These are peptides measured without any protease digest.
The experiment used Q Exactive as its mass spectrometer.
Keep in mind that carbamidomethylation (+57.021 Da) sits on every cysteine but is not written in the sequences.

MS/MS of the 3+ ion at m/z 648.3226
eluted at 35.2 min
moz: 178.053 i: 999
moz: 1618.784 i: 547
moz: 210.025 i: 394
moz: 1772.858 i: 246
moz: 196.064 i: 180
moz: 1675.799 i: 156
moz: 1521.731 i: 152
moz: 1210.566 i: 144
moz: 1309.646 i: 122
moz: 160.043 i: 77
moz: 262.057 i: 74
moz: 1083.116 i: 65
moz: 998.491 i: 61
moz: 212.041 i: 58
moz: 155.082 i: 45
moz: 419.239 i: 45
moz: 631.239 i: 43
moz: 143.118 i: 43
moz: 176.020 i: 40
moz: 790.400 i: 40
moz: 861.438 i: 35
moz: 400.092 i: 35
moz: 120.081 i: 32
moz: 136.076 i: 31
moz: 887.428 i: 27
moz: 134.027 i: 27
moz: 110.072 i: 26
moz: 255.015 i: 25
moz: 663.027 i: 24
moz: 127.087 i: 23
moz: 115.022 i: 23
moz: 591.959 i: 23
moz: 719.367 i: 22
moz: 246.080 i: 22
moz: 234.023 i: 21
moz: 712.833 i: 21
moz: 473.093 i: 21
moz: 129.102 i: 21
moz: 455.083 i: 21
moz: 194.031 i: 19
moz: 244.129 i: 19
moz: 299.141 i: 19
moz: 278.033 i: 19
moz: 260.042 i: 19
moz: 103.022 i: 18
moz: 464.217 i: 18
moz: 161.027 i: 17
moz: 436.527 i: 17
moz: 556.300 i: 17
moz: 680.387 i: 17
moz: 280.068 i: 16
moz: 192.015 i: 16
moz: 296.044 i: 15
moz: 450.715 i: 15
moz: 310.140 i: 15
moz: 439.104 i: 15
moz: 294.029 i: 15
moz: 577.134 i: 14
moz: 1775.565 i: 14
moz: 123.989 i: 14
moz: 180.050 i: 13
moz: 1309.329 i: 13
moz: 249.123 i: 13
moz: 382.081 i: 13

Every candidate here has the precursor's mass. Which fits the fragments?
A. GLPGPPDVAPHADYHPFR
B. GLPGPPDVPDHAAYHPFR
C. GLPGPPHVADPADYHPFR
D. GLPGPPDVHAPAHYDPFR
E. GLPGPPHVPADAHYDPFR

Which one? B, GLPGPPDVPDHAAYHPFR. b and y ions matched in the spectrum: 10 for A, 13 for B, 8 for C, 8 for D and 6 for E.

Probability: 0.99
Marked peaks: 419.239 (y3); 556.300 (y4); 719.367 (y5); 790.400 (y6); 861.438 (y7); 998.491 (y8); 1210.566 (y10); 1309.646 (y11); 712.833 (y12^2+); 1521.731 (y13); 1618.784 (y14); 1675.799 (y15); 1772.858 (y16); 143.118 (a2); 310.140 (int(PPD)); 464.217 (int(PGPPD)); 110.072 (imm(H)); 120.081 (imm(F)); 136.076 (imm(Y))